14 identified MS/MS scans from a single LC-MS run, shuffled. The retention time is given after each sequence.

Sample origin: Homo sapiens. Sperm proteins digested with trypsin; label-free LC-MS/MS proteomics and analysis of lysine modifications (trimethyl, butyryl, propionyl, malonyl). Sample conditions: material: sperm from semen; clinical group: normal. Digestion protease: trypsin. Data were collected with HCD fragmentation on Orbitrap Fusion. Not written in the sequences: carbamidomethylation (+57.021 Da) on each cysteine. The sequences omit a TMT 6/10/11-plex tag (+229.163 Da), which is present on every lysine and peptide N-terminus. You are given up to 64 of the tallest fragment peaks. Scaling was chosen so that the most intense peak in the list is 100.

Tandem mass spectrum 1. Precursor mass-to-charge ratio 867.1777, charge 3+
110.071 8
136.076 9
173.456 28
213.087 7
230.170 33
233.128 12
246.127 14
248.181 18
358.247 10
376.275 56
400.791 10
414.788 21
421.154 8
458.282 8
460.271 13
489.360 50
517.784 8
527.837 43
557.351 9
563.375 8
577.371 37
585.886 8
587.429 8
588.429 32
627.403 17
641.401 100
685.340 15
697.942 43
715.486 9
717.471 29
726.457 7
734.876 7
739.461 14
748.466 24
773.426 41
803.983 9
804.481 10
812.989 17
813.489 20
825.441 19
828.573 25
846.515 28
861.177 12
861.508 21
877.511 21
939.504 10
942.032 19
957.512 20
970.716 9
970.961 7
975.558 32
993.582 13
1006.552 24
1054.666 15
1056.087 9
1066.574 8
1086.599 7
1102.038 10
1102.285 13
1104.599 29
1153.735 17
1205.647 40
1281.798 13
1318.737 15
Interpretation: KQLPEVQLTEEEEVIK (prob. 99%)
Ion assignments:
- 230.17: intact tag
- 358.25: b2^2
- 376.28: y1
- 414.79: b3^2
- 489.36: y2
- 527.84: b5^2
- 577.37: b6^2
- 587.43: b1
- 588.43: y3
- 641.40: b7^2
- 697.94: b8^2
- 715.49: b2
- 717.47: y4
- 739.46: b9-18^2
- 748.47: b9^2
- 773.43: y11^2
- 803.98: b10-18^2
- 804.48: b10-17^2
- 812.99: b10^2
- 813.49: b10^2 iso1
- 828.57: b3
- 846.52: y5
- 861.18: parent-18^3
- 861.51: parent-17^3
- 877.51: b11^2
- 942.03: b12^2
- 975.56: y6
- 1006.55: b13^2
- 1054.67: b5
- 1056.09: b14^2
- 1104.60: y7
- 1153.74: b6
- 1205.65: y8
- 1281.80: b7
- 1318.74: y9
Recorded at 26.7 min

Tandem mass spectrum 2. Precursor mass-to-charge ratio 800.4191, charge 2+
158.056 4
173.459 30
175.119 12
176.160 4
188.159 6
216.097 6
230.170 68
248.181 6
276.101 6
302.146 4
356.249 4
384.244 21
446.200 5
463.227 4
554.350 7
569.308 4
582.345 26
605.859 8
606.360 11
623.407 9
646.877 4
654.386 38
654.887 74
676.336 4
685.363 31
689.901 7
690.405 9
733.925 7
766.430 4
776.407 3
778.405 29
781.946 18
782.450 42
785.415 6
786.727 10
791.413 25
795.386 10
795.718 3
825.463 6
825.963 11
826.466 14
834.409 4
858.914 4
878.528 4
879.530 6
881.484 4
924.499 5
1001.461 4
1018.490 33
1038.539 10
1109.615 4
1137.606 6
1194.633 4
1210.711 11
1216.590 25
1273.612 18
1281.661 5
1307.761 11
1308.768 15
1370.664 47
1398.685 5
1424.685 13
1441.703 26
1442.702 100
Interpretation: PGPTPSGTNVGSSGR (prob. 99%)
Ion assignments:
- 175.12: y1
- 230.17: intact tag
- 302.15: y3-17
- 356.25: a2
- 384.24: b2
- 446.20: y5-17
- 463.23: y5
- 554.35: a4
- 582.35: b4
- 676.34: y7
- 766.43: b6
- 791.41: parent-18^2
- 834.41: y9
- 924.50: b8
- 1001.46: y11-17
- 1018.49: y11
- 1038.54: b9
- 1109.62: a10
- 1137.61: b10
- 1194.63: b11
- 1216.59: y13
- 1273.61: y14
- 1281.66: b12
Recorded at 12.9 min

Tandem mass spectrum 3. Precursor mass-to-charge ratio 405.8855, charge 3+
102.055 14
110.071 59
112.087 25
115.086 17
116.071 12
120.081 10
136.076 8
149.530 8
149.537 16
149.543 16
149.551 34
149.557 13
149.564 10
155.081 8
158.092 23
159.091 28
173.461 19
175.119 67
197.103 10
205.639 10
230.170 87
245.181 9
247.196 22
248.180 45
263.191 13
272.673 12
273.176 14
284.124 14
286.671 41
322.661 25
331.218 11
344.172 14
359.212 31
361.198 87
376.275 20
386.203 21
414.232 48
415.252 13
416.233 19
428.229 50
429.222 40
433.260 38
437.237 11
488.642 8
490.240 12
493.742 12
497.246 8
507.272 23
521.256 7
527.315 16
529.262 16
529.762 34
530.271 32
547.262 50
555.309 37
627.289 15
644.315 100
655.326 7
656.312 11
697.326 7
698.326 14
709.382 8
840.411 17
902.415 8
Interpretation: EGRPGEWR (prob. 99%)
Ion assignments:
- 102.06: E immonium
- 112.09: R-17 immonium
- 155.08: int. PG
- 158.09: y1-17
- 159.09: W immonium
- 175.12: y1
- 230.17: intact tag
- 284.12: int. PGE
- 286.67: b3^2
- 322.66: y5^2
- 331.22: a1
- 344.17: y2-17
- 359.21: b1
- 361.20: y2
- 416.23: b2
- 428.23: b6^2
- 429.22: y7^2
- 490.24: y3
- 547.26: y4
- 555.31: b3-17
- 627.29: y5-17
- 644.32: y5
- 709.38: b5-17
- 840.41: y7-17
Recorded at 12.5 min

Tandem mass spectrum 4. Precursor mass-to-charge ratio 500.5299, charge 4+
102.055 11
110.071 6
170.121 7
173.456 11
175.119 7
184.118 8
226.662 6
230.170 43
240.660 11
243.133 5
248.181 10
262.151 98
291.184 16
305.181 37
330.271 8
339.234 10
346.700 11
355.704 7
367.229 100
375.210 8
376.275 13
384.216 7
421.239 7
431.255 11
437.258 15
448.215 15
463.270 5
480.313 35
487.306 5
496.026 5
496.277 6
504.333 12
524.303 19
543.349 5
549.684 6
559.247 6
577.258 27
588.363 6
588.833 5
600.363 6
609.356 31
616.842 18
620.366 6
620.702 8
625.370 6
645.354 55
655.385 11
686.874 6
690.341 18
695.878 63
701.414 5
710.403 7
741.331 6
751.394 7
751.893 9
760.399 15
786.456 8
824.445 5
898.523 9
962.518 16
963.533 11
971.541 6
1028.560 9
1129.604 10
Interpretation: HLETGGQKIEADSR (prob. 99%)
Ion assignments:
- 102.06: E immonium
- 110.07: H immonium
- 175.12: y1
- 184.12: b1^2
- 230.17: intact tag
- 240.66: b2^2
- 243.13: int. LE
- 262.15: y2
- 305.18: b3^2
- 339.23: a1
- 346.70: b4-18^2
- 355.70: b4^2
- 367.23: b1
- 375.21: b5-18^2
- 384.22: b5^2
- 437.26: b8^3
- 448.22: y4
- 480.31: b2
- 496.03: parent-18^4
- 496.28: parent-17^4
- 524.30: y7^2
- 543.35: int. GQK
- 559.25: y5-18
- 577.26: y5
- 600.36: int. GGQK
- 609.36: b3
- 616.84: y9^2
- 645.35: y10^2
- 655.39: b8^2
- 686.87: y11-18^2
- 690.34: y6
- 695.88: y11^2
- 710.40: b4
- 751.39: y12-18^2
- 751.89: y12-17^2
- 760.40: y12^2
- 824.45: b6
Recorded at 14.0 min

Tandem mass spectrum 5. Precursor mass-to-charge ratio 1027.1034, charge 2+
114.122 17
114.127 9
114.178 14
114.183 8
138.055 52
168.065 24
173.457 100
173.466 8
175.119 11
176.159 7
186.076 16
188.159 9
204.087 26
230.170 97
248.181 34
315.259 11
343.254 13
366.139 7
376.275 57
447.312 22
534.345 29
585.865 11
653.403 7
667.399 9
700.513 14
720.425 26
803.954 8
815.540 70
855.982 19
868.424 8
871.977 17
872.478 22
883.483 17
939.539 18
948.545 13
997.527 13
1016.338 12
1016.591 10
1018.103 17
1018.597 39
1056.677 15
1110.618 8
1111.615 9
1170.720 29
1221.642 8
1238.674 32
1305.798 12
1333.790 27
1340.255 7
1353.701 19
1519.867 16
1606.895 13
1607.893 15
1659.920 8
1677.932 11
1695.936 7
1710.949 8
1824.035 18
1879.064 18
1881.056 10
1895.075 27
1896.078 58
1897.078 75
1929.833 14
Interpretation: IKDQLNYWSAK (prob. 99%)
Ion assignments:
- 230.17: intact tag
- 315.26: a1
- 343.25: b1
- 376.28: y1
- 447.31: y2
- 534.35: y3
- 585.87: b6^2
- 667.40: b7^2
- 700.51: b2
- 720.43: y4
- 803.95: b9^2
- 815.54: b3
- 855.98: y10^2
- 883.48: y5
- 997.53: y6
- 1018.10: parent-18^2
- 1018.60: parent-17^2
- 1056.68: b5
- 1110.62: y7
- 1111.62: y7 iso1
- 1170.72: b6
- 1221.64: y8-17
- 1238.67: y8
- 1305.80: a7
- 1333.79: b7
- 1353.70: y9
- 1519.87: b8
- 1606.90: b9
- 1607.89: b9 iso1
- 1659.92: b10-18
- 1677.93: b10
- 1710.95: y10
Recorded at 26.7 min

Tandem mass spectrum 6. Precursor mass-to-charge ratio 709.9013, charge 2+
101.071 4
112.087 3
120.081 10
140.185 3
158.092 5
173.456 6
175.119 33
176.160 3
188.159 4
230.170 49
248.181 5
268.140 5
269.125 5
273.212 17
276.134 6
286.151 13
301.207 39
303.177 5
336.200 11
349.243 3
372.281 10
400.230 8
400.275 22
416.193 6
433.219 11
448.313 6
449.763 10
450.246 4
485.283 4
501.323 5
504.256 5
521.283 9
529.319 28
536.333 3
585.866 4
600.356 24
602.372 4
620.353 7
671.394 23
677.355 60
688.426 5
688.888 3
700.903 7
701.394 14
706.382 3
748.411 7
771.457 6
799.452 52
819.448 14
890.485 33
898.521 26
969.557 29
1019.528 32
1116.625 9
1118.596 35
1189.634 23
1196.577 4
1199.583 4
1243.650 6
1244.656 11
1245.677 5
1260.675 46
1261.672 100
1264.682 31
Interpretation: AVEAAQVAFQR (prob. 99%)
Ion assignments:
- 101.07: Q immonium
- 112.09: R-17 immonium
- 120.08: F immonium
- 158.09: y1-17
- 175.12: y1
- 230.17: intact tag
- 273.21: a1
- 276.13: int. FQ
- 286.15: y2-17
- 301.21: b1
- 303.18: y2
- 372.28: a2
- 400.28: b2
- 433.22: y3-17
- 450.25: y3
- 501.32: a3
- 504.26: y4-17
- 521.28: y4
- 529.32: b3
- 600.36: b4
- 620.35: y5
- 671.39: b5
- 700.90: parent-18^2
- 701.39: parent-17^2
- 748.41: y6
- 771.46: a6
- 799.45: b6
- 819.45: y7
- 890.49: y8
- 898.52: b7
- 969.56: b8
- 1019.53: y9
- 1116.63: b9
- 1118.60: y10
Recorded at 21.6 min

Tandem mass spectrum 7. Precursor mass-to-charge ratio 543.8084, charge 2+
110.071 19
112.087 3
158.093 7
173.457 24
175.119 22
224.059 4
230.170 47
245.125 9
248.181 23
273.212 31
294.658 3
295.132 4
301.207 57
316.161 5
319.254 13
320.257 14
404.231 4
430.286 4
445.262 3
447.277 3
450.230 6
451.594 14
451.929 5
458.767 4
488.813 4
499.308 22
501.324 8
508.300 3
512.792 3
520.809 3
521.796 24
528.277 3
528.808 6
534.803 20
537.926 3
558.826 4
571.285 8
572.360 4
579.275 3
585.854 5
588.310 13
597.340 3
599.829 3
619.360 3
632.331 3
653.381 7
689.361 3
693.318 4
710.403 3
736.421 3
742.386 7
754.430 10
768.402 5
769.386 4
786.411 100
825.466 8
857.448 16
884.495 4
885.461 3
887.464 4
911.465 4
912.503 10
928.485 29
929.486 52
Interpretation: APTPGTASR (prob. 99%)
Ion assignments:
- 112.09: R-17 immonium
- 158.09: y1-17
- 175.12: y1
- 230.17: intact tag
- 245.13: y2-17
- 273.21: a1
- 294.66: y6^2
- 301.21: b1
- 316.16: y3-17
- 499.31: b3
- 534.80: parent-18^2
- 571.29: y6-17
- 588.31: y6
- 653.38: b5
- 689.36: y7
- 736.42: b6-18
- 754.43: b6
- 768.40: y8-18
- 769.39: y8-17
- 786.41: y8
- 825.47: b7
- 912.50: b8
Recorded at 10.0 min

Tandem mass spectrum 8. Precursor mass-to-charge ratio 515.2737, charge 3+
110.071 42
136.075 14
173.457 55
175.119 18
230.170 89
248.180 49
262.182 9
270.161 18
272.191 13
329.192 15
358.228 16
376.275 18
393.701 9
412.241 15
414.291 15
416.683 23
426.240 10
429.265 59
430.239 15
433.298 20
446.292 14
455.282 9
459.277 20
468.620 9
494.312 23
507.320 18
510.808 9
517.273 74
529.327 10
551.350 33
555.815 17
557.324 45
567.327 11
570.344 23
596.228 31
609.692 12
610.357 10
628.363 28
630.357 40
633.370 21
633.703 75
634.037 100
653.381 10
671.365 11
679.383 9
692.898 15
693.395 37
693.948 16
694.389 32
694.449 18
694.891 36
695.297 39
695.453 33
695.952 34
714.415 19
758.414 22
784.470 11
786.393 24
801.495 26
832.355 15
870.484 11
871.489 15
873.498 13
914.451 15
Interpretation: AGAQNDQLSTGPR (prob. 99%)
Ion assignments:
- 175.12: y1
- 230.17: intact tag
- 329.19: y3
- 358.23: b2
- 429.27: b3
- 430.24: y4
- 517.27: y5
- 529.33: a4
- 557.32: b4
- 630.36: y6
- 671.37: b5
- 758.41: y7
- 786.39: b6
- 914.45: b7
Recorded at 13.0 min

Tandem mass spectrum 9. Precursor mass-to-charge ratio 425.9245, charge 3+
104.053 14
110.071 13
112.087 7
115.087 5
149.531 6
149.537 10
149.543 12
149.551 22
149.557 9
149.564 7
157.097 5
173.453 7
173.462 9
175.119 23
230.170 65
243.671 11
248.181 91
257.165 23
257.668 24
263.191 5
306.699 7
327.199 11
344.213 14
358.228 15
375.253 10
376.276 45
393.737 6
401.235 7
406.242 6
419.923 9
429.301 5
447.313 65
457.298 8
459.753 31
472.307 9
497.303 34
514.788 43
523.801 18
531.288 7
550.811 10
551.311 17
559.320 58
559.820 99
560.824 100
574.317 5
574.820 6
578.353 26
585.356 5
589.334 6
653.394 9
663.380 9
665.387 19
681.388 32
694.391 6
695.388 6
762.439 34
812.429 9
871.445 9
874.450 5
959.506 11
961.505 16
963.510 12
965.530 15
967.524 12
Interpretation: QRPSMAK (prob. 99%)
Ion assignments:
- 104.05: M immonium
- 112.09: R-17 immonium
- 230.17: intact tag
- 257.67: b2^2
- 358.23: b1
- 376.28: y1
- 419.92: parent-18^3
- 429.30: y2-18
- 447.31: y2
- 497.30: b2-17
- 578.35: y3
- 665.39: y4
- 681.39: b4-17
- 762.44: y5
- 812.43: b5-17
Recorded at 11.2 min

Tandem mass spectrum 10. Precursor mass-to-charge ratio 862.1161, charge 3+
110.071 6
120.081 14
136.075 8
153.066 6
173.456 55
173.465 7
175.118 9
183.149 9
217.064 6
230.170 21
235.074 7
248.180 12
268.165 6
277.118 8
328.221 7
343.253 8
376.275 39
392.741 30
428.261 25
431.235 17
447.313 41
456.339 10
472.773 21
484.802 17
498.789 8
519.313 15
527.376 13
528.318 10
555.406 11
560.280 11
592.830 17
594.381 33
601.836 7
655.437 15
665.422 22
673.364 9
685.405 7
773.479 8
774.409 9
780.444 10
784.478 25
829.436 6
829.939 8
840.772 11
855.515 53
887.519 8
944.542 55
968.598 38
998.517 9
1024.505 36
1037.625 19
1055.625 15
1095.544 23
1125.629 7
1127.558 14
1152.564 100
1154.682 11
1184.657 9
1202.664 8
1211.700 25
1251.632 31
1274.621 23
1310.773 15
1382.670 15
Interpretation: LAIQEALSM(+15.99)MVGAYSTLEGAQR (prob. 98%)
Ion assignments:
- 136.08: Y immonium
- 175.12: y1
- 217.06: int. SM(+15.99)-18
- 230.17: intact tag
- 235.07: int. SM(+15.99)
- 343.25: b1
- 431.24: y4
- 527.38: b3
- 560.28: y5
- 655.44: b4
- 673.36: y6
- 774.41: y7
- 784.48: b5
- 855.52: b6
- 968.60: b7
- 1024.51: y9
- 1037.63: b8-18
- 1055.63: b8
- 1095.54: y10
- 1152.56: y11
- 1184.66: b9-18
- 1202.66: b9
- 1251.63: y12
- 1382.67: y13
Recorded at 38.1 min

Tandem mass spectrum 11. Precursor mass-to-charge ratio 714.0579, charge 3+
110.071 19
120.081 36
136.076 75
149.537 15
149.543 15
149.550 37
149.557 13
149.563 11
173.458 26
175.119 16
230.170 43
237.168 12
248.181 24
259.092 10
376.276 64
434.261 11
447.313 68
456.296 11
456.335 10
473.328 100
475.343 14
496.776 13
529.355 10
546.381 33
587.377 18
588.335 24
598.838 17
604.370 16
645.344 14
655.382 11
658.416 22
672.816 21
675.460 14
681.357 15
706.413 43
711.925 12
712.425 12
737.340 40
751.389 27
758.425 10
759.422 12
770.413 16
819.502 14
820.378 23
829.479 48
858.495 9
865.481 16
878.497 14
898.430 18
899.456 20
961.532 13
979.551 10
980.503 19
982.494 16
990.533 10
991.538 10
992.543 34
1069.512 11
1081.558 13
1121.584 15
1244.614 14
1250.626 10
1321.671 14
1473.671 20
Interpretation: LIMAGNYEEALCVAK (prob. 99%)
Ion assignments:
- 136.08: Y immonium
- 230.17: intact tag
- 376.28: y1
- 447.31: y2
- 456.34: b2
- 529.36: y3-17
- 546.38: y3
- 587.38: b3
- 658.42: b4
- 706.41: y4
- 819.50: y5
- 829.48: b6
- 899.46: y14^2
- 992.54: b7
- 1121.58: b8
- 1250.63: b9
- 1321.67: b10
Recorded at 32.0 min

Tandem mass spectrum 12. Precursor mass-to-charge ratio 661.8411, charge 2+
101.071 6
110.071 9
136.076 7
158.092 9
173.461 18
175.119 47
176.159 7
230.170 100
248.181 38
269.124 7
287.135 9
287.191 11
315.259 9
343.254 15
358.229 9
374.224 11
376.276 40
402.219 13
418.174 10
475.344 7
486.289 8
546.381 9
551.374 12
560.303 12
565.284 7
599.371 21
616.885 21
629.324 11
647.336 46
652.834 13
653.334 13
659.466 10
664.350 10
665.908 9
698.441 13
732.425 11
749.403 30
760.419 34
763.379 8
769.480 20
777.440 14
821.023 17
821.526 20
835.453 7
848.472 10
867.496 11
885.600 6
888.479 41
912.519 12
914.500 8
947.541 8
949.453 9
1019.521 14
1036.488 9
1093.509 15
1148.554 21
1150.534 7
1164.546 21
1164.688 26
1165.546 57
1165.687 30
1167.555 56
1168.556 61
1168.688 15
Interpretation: GSWSIQMER (prob. 99%)
Ion assignments:
- 101.07: Q immonium
- 158.09: y1-17
- 175.12: y1
- 230.17: intact tag
- 287.14: y2-17
- 287.19: b1
- 374.22: b2
- 418.17: y3-17
- 560.30: b3
- 629.32: b4-18
- 647.34: b4
- 652.83: parent-18^2
- 653.33: parent-18^2 iso1
- 732.43: a5
- 760.42: b5
- 763.38: y6
- 888.48: b6
- 949.45: y7
- 1019.52: b7
- 1036.49: y8
- 1148.55: b8
Recorded at 23.1 min

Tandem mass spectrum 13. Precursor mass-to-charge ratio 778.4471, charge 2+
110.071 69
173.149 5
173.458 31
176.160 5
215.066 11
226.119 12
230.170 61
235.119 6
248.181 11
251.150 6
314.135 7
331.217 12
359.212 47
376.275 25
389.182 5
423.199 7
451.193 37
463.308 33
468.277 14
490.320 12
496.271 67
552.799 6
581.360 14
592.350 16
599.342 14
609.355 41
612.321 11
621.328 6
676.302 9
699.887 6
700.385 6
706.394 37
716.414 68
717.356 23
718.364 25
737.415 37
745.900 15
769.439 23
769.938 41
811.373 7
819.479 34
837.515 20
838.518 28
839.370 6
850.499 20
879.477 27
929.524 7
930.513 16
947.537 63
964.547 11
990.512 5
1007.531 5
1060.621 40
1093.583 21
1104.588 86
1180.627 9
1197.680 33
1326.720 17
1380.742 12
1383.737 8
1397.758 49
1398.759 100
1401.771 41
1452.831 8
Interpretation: EHIQLNESK (prob. 99%)
Ion assignments:
- 110.07: H immonium
- 230.17: intact tag
- 251.15: int. HI
- 331.22: a1
- 359.21: b1
- 376.28: y1
- 463.31: y2
- 468.28: a2
- 496.27: b2
- 581.36: a3
- 592.35: y3
- 599.34: y8^2
- 609.36: b3
- 706.39: y4
- 737.42: b4
- 769.44: parent-18^2
- 769.94: parent-17^2
- 819.48: y5
- 850.50: b5
- 929.52: y6-18
- 930.51: y6-17
- 947.54: y6
- 964.55: b6
- 1060.62: y7
- 1093.58: b7
- 1180.63: b8
- 1197.68: y8
Recorded at 15.9 min

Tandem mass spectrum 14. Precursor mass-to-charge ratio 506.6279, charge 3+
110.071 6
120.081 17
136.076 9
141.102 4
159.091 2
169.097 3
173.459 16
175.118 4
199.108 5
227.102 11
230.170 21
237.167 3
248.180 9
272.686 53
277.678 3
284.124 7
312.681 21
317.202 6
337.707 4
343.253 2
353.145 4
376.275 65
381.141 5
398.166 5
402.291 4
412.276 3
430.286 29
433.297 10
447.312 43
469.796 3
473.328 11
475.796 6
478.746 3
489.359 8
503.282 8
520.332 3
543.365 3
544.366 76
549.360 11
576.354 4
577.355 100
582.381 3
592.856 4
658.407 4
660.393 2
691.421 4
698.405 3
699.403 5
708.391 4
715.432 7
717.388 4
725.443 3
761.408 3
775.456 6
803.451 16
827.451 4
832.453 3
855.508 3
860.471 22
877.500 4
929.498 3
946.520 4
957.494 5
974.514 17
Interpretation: SLFPEGNPAK (prob. 99%)
Ion assignments:
- 120.08: F immonium
- 141.10: int. PA-28
- 169.10: int. PA
- 199.11: int. PE-28
- 227.10: int. PE
- 230.17: intact tag
- 272.69: y3^2
- 284.12: int. PEG
- 317.20: b1
- 376.28: y1
- 398.17: int. PEGN
- 402.29: a2
- 412.28: b2-18
- 430.29: b2
- 447.31: y2
- 544.37: y3
- 549.36: a3
- 577.36: b3
- 658.41: y4
- 698.41: y5-17
- 715.43: y5
- 775.46: a5
- 803.45: b5
- 827.45: y6-17
- 860.47: b6
- 946.52: a7
- 957.49: b7-17
- 974.51: b7
Recorded at 24.0 min